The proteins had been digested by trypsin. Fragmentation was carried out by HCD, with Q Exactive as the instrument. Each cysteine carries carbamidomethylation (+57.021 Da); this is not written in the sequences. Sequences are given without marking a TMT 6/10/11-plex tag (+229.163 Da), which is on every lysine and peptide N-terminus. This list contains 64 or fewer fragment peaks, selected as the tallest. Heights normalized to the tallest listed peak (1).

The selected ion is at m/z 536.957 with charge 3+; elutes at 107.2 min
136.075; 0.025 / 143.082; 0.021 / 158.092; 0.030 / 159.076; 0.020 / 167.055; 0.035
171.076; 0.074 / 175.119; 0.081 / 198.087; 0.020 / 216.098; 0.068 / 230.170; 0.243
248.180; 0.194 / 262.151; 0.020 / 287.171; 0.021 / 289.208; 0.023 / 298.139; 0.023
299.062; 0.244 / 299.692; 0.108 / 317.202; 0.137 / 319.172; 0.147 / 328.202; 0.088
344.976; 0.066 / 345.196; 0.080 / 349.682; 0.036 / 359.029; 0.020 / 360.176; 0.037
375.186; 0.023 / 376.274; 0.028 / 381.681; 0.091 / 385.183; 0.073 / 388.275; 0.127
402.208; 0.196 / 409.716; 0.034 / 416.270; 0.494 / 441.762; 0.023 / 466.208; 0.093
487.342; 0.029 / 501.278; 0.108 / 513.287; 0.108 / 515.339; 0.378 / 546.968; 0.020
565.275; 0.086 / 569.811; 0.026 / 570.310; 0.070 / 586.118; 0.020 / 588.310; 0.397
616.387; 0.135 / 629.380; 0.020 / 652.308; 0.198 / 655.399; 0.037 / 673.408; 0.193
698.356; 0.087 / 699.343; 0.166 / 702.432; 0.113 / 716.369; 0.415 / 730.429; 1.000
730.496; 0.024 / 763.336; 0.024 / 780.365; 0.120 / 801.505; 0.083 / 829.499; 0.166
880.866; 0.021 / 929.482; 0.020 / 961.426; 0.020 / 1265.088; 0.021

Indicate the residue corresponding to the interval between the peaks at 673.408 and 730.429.
The peaks are 57.021 apart, matching glycine (G) with residue mass 57.021.

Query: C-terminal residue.
It is arginine (R).

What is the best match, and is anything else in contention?
SVVTGGVQSVM(ox)GSR - 99%

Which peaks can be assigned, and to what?
y1-NH3 158.092, int(TG) 159.076, y1 175.119, int(QS-H2O) 198.087, int(QS) 216.098, tag ion 230.170, y2 262.151, a1 289.208, b1 317.202, y3 319.172, y7-H2O++ 381.681, a2 388.275, y4-CH4SO 402.208, b2 416.270, y4 466.208, a3 487.342, y5-CH4SO 501.278, b3 515.339, y5 565.275, y6-CH4SO 588.310, b4 616.387, y6 652.308, b5-H2O 655.399, b5 673.408, a6 702.432, y7-CH4SO 716.369, b6 730.429, y7-NH3 763.336, y7 780.365, a7 801.505, b7 829.499, y10-CH4SO 929.482

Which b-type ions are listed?
b1, b2, b3, b4, b5, b6 and b7.

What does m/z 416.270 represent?
The ion at m/z 416.270 is b2, corresponding to the first 2 residues (SV), charge 1+.

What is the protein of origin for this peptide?
Perilipin-3 (PLIN3, O60664), residues 167 to 180.

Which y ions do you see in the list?
y1, y2, y3, y4, y5, y6 and y7.